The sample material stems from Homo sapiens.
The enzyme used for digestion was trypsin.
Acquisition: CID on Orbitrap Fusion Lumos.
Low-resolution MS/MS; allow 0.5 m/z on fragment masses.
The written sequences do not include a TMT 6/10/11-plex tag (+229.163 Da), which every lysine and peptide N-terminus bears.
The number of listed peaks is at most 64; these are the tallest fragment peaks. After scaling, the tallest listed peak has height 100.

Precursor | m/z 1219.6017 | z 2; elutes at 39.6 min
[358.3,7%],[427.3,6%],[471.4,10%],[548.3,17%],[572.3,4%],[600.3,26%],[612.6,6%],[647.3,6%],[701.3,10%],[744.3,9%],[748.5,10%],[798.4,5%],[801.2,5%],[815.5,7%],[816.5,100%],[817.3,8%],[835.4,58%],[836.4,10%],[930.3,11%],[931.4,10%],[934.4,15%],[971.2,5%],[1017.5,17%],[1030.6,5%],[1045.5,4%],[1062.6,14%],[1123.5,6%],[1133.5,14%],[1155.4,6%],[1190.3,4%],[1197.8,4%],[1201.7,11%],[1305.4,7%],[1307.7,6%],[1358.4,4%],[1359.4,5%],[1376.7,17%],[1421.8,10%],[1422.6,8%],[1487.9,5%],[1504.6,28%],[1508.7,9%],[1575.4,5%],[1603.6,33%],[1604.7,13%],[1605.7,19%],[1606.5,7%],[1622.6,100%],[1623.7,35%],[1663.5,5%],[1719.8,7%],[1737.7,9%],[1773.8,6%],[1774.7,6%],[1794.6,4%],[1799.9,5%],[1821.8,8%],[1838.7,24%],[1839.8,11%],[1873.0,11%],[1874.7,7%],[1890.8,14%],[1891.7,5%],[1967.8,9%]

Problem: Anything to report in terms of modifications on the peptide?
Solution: The answer is no.

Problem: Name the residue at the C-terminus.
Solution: The residue is arginine (R).

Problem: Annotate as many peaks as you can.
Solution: 358.3 (b2) | 471.4 (b3) | 548.3 (y5) | 572.3 (a4) | 600.3 (b4) | 647.3 (y6) | 701.3 (b5) | 748.5 (y7) | 798.4 (b6-H2O) | 816.5 (b6) | 817.3 (b6 isotope) | 835.4 (y8) | 836.4 (y8 isotope) | 930.3 (b7) | 934.4 (y9) | 1017.5 (b8) | 1045.5 (y10-NH3) | 1062.6 (y10) | 1133.5 (y11) | 1190.3 (a10) | 1305.4 (b11) | 1307.7 (y13) | 1358.4 (b12-H2O) | 1359.4 (b12-NH3) | 1376.7 (b12) | 1421.8 (y14) | 1422.6 (y14 isotope) | 1504.6 (b13) | 1508.7 (y15) | 1603.6 (b14) | 1604.7 (b14 isotope) | 1605.7 (y16-NH3) | 1622.6 (y16) | 1623.7 (y16 isotope) | 1719.8 (y17-H2O) | 1737.7 (y17) | 1773.8 (b16-H2O) | 1821.8 (y18-NH3) | 1838.7 (y18) | 1839.8 (y18 isotope) | 1873.0 (b17-H2O) | 1890.8 (b17) | 1891.7 (b17 isotope) | 1967.8 (y19)

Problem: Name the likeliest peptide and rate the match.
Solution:
  GALETDNSNSSAQVSTVGQTSR - 99%

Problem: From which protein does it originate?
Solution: Trinucleotide repeat-containing gene 6B protein (TNRC6B, Q9UPQ9), residues 323 to 344.